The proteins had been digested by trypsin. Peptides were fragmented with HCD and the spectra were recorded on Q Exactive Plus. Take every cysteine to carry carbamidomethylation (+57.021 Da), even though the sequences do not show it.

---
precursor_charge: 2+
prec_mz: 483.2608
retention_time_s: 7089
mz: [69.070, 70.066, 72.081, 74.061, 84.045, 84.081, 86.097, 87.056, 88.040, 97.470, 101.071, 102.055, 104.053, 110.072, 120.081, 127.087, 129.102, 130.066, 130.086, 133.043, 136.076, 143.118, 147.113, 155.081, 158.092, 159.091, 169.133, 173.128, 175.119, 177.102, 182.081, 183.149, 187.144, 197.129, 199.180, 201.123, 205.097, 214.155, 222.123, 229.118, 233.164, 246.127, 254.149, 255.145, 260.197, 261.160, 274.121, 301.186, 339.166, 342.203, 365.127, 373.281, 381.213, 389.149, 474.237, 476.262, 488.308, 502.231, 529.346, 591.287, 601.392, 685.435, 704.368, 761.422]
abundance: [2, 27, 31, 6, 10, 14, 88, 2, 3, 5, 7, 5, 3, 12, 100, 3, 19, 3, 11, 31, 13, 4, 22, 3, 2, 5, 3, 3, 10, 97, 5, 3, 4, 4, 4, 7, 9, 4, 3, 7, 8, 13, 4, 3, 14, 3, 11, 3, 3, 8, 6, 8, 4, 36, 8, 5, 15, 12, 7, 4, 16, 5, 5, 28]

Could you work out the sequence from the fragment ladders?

For precursor m/z 483.2608 and charge 2+: neutral mass 964.507 Da.

Reading from the C-terminal end, the y series starts at water plus a proton (19.018):
y1 147.113: +128.095 = K
y2 260.197: +113.084 = L/I
y3 373.281: +113.084 = L/I
y4 488.308: +115.027 = D
y5 601.392: +113.084 = L/I
y6 761.422: +160.030 = C(+57.02)
Last y ion to MH+: 204.09 = a gap consistent with F + G

Stepping through the b ions from the N-terminus, beginning from a proton (1.007):
b2 205.097: +204.090 = a gap consistent with F + G
b3 365.127: +160.030 = C(+57.02)

These singly charged ions give only part of the sequence: (204.090 Da)CLDLLK. I and L are not distinguished.

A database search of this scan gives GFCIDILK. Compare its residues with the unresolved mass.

The gap of 204.090 is GF, calculated 204.090.
Peptide mass: 964.505 Da (calculated).

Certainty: 0.99
Annotated peaks: 120.081 is immonium F, 177.102 is a2+, 86.097 is immonium L/I, 389.149 is int CID, 133.043 is immonium C(cam), 761.422 is y6+, 147.113 is y1+, 129.102 is y1-H2O+, 601.392 is y5+, 488.308 is y4+, 260.197 is y2+, 84.081 is immonium K-NH3, 246.127 is int CI-CO, 502.231 is int CIDI, 274.121 is int CI, 130.086 is y1-NH3+, 205.097 is b2+, 342.203 is int IDI, 373.281 is y3+, 201.123 is int ID-CO, 229.118 is int ID, 365.127 is b3+, 381.213 is y6++, 88.040 is immonium D